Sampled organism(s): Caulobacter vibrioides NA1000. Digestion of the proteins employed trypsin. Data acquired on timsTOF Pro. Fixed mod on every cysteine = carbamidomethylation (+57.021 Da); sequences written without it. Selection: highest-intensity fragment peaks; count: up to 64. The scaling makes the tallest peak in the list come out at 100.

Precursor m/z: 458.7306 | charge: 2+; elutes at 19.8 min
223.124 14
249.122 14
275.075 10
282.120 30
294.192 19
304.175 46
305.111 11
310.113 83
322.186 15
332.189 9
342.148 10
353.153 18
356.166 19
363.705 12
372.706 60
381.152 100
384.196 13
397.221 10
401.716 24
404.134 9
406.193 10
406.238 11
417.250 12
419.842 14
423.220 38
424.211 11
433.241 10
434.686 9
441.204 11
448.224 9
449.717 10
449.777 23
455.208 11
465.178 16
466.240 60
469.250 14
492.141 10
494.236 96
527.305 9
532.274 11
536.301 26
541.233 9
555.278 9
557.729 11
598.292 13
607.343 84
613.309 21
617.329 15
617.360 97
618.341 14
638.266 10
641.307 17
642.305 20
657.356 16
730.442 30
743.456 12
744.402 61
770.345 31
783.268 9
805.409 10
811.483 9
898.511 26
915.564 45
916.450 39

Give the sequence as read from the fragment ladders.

At charge 2+, a precursor m/z of 458.7306 gives a neutral mass of 915.447 Da.

y series (read from the C-terminus; start 19.018, water plus a proton):
y ion 423.220: +404.202 = a stretch of undetermined residues
y ion 536.301: +113.081 = L/I
y ion 607.343: +71.042 = A
y ion 744.402: +137.059 = H
From the final y ion to the full peptide (MH+): 172.05 = a mass that would fit D + G

The b ladder begins at 1.007 (a proton) and is read from the N-terminus:
b ion 310.113: +309.106 = a stretch of undetermined residues
b ion 381.152: +71.039 = A
b ion 494.236: +113.084 = L/I
b ion 641.307: +147.071 = F
b ion 770.345: +129.038 = E
Remainder from the last b ion to MH+ minus water: 128.10 = K

These singly charged ions give only part of the sequence: [172.05 Da]HALFEK. L is written for L/I.

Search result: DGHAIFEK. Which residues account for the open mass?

172.05 Da is DG, whose residues add up to 172.048.
Its calculated mass is 915.445 Da, and the precursor gives 915.447.

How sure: confident
Peaks accounted for:
b4: 381.15
b5: 494.24
y5: 607.34
b3: 310.11
y6: 744.40
y6^2+: 372.71
a5: 466.24
y5^2+: 304.18
p: 916.45
y3: 423.22
b7: 770.35
a3: 282.12
y4: 536.30
a6: 613.31
a4: 353.15
b6: 641.31
int HAI: 322.19
y6-H2O^2+: 363.71
y3-NH3: 406.19
p-H2O^2+: 449.72